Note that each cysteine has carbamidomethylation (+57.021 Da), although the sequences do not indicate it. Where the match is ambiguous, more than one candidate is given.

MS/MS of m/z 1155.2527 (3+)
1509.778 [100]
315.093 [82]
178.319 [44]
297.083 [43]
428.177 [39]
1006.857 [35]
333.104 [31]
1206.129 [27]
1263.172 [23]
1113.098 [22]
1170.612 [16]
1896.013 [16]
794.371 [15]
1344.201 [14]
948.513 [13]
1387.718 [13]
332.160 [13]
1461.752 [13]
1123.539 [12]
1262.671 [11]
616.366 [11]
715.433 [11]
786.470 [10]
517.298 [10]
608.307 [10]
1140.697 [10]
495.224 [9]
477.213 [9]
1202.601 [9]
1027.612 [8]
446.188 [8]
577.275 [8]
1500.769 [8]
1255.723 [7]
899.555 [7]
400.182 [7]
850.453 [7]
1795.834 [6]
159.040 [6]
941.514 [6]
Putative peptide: [+43.0058]-DSSIPFSYIADGSGKPVGYSHDIQLAVVEQLK, 0.90
PTMs: carbamylation on the N-terminus
Formula: C155H239N39O51
Calculated monoisotopic mass: 3462.7307 Da
Precursor error: +1.6 ppm
Bonds covered: 19 of 31
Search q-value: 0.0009
Observed mass: 3462.736 Da
Peak assignments: 1509.778 y28^2, 315.093 b3-H2O, 428.177 b4-H2O, 333.104 b3, 1206.129 y23^2, 1263.172 y24^2 M+1, 1113.098 y21^2, 1170.612 y22^2, 1896.013 y17, 1344.201 y25^2, 948.513 y17^2, 1387.718 y26^2, 332.160 int PFS, 1262.671 y24^2, 616.366 y5, 715.433 y6, 786.470 y7, 517.298 y4, 608.307 int PFSYI, 1140.697 y10, 495.224 int PFSY, 1027.612 y9, 446.188 b4, 1500.769 y28-H2O^2, 1255.723 y11, 899.555 y8, 850.453 y15^2, 159.040 b1

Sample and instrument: enzyme=trypsin. Fragmentation: HCD.